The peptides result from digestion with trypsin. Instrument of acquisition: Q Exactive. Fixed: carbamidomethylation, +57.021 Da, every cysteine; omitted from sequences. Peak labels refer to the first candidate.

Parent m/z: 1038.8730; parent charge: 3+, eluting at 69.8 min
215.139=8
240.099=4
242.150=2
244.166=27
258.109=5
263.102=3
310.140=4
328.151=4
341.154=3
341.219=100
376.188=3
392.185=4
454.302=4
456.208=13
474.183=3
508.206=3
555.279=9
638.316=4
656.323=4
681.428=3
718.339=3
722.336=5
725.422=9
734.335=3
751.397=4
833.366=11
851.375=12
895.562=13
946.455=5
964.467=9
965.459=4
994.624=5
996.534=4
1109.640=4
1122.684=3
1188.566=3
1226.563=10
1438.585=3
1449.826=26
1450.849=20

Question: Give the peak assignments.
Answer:
244.166,y2 +PK
341.219,y3 +P
454.302,y4 +L
681.428,y6 +QV
895.562,y8 +TI
994.624,y9 +V
1122.684,y10 +Q
1449.826,y13 +PTE
725.422,y13++
215.139,b2 +TI
722.336,b6
851.375,b7 +E
964.467,b8 +I
1226.563,b10 +FD
833.366,b7-H2O
946.455,b8-H2O
240.099,internal-EQ-H2O
242.150,internal-IQ
258.109,internal-EQ
263.102,internal-FD
310.140,internal-PTE-H2O
328.151,internal-PTE
376.188,internal-IFD
456.208,internal-PTEQ
474.183,internal-SEQE
508.206,internal-YSEQ
555.279,internal-PTEQV
656.323,internal-PTEQVT

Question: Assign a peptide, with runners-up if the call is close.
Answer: TIYSEQEIFDIYYPTEQVTIQVLPPK - confident, 99%

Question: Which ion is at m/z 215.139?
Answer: Ion b2 is the peak at m/z 215.139: the first 2 residues (TI), charge 1+.